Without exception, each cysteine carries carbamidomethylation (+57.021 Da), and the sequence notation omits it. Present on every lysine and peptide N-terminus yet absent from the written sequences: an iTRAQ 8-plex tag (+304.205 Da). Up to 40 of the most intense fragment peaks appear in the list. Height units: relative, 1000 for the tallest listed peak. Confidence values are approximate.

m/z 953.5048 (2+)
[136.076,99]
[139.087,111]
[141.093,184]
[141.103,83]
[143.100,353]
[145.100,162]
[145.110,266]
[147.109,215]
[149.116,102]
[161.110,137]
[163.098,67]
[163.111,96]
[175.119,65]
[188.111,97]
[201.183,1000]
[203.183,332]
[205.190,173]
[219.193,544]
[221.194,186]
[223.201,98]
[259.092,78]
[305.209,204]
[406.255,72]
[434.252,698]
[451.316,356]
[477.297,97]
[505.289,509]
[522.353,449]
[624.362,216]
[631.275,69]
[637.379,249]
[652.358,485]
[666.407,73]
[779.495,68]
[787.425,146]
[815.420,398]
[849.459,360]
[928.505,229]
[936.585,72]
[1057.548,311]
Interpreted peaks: y1 +K at 451.316; y2 +A at 522.353; y3 +D at 637.379; y5 +PD at 849.459; b1 +E at 434.252; b2 +A at 505.289; b3 +F at 652.358; b4 +Y at 815.420; b5 +L at 928.505; b6 +E at 1057.548; a1 at 406.255; a2 at 477.297; a3 at 624.362; a4 at 787.425; immonium Y at 136.076; whole tag at 305.209
Proposed peptide: EAFYLEPDDAK
Estimated confidence: 99%
PTMs: only the fixed ones; Share of listed intensity explained: 51%; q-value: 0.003; Order not shown by the fragments: P7-D8

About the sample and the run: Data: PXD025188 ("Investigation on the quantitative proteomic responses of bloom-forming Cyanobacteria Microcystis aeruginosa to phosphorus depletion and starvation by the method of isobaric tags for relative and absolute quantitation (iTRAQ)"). Sample source (organism): Microcystis aeruginosa. Recorded for this sample: strain: FACHB-905; material: cells; medium: BG-11 with varied phosphorus; time: 7 days; mixed conditions: phosphorus 5.4 mg/L (2 replicates), 0.054 mg/L (3 replicates), 0 mg/L (3 replicates); fraction: SCX fraction 6. The proteins had been digested by trypsin. MS/MS on Q Exactive HF, fragmentation by HCD.